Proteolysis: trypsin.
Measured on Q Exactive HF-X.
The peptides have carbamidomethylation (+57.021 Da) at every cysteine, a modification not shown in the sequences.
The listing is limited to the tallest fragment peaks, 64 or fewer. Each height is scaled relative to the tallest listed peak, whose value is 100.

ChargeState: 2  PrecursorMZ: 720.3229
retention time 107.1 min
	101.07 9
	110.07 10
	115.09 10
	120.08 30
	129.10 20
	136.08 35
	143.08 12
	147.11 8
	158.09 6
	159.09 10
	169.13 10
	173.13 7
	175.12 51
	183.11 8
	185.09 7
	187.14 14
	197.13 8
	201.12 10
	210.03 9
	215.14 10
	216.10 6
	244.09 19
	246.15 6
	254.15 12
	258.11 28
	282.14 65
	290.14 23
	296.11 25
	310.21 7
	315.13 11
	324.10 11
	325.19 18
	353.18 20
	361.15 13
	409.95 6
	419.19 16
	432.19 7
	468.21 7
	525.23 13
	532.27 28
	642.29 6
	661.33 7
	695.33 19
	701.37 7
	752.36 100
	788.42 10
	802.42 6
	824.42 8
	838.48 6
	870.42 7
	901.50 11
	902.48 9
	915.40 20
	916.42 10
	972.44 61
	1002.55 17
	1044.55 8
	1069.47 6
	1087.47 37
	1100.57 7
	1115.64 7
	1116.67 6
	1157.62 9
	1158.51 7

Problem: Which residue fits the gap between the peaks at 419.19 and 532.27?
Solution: The gap is 113.08, which matches leucine or isoleucine (L/I), residue mass 113.08.

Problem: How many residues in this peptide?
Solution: It contains 13 residues.

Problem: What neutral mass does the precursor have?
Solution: Take the m/z, subtract 1.00728, multiply what remains by 2, and you get 1438.631 Da.

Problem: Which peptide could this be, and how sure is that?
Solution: (pyro)-QVAADGYGYLEDR
Chance of being right: 99%

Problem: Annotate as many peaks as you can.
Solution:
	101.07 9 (Q immonium)
	110.07 10 (?)
	115.09 10 (int. AA-CO)
	120.08 30 (?)
	129.10 20 (?)
	136.08 35 (Y immonium)
	143.08 12 (int. AA)
	147.11 8 (?)
	158.09 6 (y1-NH3)
	159.09 10 (?)
	169.13 10 (?)
	173.13 7 (?)
	175.12 51 (y1)
	183.11 8 (a2)
	185.09 7 (?)
	187.14 14 (?)
	197.13 8 (?)
	201.12 10 (?)
	210.03 9 (?)
	215.14 10 (?)
	216.10 6 (?)
	244.09 19 (int. ADG)
	246.15 6 (?)
	254.15 12 (a3)
	258.11 28 (int. AAD)
	282.14 65 (b3)
	290.14 23 (y2)
	296.11 25 (?)
	310.21 7 (?)
	315.13 11 (int. AADG)
	324.10 11 (?)
	325.19 18 (a4)
	353.18 20 (b4)
	361.15 13 (?)
	409.95 6 (?)
	419.19 16 (y3)
	432.19 7 (?)
	468.21 7 (b5)
	525.23 13 (b6)
	532.27 28 (y4)
	642.29 6 (?)
	661.33 7 (?)
	695.33 19 (y5)
	701.37 7 (?)
	752.36 100 (y6)
	788.42 10 (?)
	802.42 6 (?)
	824.42 8 (?)
	838.48 6 (?)
	870.42 7 (?)
	901.50 11 (?)
	902.48 9 (?)
	915.40 20 (?)
	916.42 10 (?)
	972.44 61 (y8)
	1002.55 17 (?)
	1044.55 8 (?)
	1069.47 6 (?)
	1087.47 37 (y9)
	1100.57 7 (?)
	1115.64 7 (?)
	1116.67 6 (?)
	1157.62 9 (?)
	1158.51 7 (y10)
Another precursor seems to contribute: CYLTLTQALEAR, charge 2, m/z 719.87; its peaks: y2 246.15, b2 324.10, y7 788.42, y8 901.50, y9 1002.55, y10 1115.64